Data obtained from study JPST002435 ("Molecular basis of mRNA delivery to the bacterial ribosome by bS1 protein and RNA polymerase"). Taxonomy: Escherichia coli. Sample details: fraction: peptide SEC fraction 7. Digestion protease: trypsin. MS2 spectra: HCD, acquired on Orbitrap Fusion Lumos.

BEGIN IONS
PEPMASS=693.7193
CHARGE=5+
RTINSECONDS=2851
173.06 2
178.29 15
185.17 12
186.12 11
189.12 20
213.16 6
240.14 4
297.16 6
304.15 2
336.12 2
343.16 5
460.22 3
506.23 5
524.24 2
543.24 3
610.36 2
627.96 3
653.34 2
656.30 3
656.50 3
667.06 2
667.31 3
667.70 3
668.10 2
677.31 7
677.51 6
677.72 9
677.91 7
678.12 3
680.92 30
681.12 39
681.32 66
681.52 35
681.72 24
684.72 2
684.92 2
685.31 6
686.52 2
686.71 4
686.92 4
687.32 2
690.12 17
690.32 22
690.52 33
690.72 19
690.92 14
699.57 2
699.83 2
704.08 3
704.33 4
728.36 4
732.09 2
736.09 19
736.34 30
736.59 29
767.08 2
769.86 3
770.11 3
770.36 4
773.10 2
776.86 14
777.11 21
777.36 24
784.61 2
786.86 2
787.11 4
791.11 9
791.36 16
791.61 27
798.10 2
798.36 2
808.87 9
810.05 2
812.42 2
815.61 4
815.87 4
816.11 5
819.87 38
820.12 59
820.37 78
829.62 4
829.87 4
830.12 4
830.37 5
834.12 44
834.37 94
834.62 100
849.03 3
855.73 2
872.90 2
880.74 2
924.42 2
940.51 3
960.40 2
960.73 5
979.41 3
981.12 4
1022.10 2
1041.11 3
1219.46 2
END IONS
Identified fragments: precursor-NH3^5 M+1 (690.52) | precursor-NH3^5 (690.32) | y2 (189.12) | precursor-NH3^5 M+2 (690.72) | precursor-H2O^5 (690.12) | precursor-NH3^5 M+3 (690.92) | a2 (185.17) | b15++ (808.87) | b2 (213.16) | y5-H2O (506.23) | y4-H2O (343.16) | b26+++ (981.12) | b9 (940.51) | b17+++ (627.96) | b16++ (872.90) | b8 (812.42) | y5 (524.24) | y3 (304.15) | b6 (610.36)
ID: IVGKPDSDKPSMDMDQHFNGINHTFEYGDGI, probability 0.90
Modifications: none; Chemical formula: C150H222N40O51S2; Calculated monoisotopic mass: 3463.5449 Da; Error: +4.4 ppm; Intensity explained: 15%; Backbone bonds with an ion: 10 of 30; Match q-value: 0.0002; Source protein: Serine acetyltransferase (cysE, P0A9D6); Species: Escherichia coli; Measured neutral mass: 3463.560 Da